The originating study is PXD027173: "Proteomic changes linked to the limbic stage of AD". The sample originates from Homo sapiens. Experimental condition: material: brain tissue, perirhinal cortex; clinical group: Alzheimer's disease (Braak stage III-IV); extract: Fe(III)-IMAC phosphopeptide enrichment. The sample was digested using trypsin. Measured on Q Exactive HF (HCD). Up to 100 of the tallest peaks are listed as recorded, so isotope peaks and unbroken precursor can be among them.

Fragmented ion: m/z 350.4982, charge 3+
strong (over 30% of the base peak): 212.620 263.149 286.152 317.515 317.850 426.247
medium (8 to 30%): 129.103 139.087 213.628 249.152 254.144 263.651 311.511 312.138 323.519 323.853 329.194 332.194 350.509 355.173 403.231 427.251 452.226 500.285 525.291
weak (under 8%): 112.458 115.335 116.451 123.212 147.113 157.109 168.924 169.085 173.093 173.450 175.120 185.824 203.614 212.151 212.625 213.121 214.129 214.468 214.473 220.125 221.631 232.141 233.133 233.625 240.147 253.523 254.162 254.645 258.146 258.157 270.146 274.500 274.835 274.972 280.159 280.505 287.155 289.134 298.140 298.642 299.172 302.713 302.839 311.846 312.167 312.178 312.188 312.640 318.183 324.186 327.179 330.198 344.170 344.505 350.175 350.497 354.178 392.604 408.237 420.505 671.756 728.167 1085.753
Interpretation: RES[Phospho]PPAGQK 99%
Modified residues: phosphorylation on S3
Formula: C40H69N14O17P
Monoisotopic mass: 1048.4703 Da
Precursor error: +2.4 ppm
Matched intensity: 21%
Source protein: Rap1 GTPase-activating protein 1 (RAP1GAP, P47736)
Position in protein: 513-521
Observed mass: 1048.473 Da
Identified fragments: y1 = 147.113, y3 = 332.194, y4 = 403.231, y5 = 500.285, y6++ = 299.172, b2 = 286.152, y1-H2O = 129.103, y2-NH3 = 258.146, b3-H3PO4 = 355.173, b4-H3PO4 = 452.226, a2 = 258.157, precursor+++ = 350.497, internal PAGQ = 354.178, b2 isotope = 287.155